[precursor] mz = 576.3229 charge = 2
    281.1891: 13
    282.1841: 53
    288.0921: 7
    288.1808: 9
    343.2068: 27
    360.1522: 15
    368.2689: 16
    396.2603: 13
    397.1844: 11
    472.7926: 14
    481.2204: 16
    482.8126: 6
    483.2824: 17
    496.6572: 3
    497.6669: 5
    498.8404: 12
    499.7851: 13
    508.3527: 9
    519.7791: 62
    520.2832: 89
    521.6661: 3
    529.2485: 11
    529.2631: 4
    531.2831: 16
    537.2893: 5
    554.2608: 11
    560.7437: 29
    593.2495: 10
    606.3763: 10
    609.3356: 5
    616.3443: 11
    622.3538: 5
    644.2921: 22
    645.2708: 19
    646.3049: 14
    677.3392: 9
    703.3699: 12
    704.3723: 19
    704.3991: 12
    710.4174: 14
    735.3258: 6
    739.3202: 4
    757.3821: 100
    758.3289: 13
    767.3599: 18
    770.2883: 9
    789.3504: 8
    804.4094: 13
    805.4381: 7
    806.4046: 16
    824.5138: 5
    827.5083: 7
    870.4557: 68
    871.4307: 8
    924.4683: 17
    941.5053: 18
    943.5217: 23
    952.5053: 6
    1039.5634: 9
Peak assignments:
282.18	b3
343.21	y3
508.35	b5
519.78	y10++
529.26	y5
644.29	y6
757.38	y7
870.46	y8
924.47	y9-NH3
941.51	y9
Proposed sequence: IPAILDGEPAR
Assignment confidence: 99%
Other contenders: none
Modified residues: none
Elemental formula: C51H86N14O16
Theoretical neutral mass: 1150.6346 Da
Mass error: -2.9 ppm
Intensity explained: 38%
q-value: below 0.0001
Protein: Diacylglycerol kinase related protein (CCNA_03670, A0A0H3CCS9)
Location: 252-262
Observed mass: 1150.631 Da

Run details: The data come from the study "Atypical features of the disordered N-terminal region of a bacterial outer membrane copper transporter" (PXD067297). Material from Caulobacter vibrioides NA1000 was analysed. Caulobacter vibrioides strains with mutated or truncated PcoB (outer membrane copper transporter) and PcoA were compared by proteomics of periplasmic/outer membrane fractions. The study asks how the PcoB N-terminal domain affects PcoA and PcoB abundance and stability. Recorded for this sample: strain: NA1000; medium: PYE. The proteins underwent trypsin digestion. Recorded on timsTOF Pro.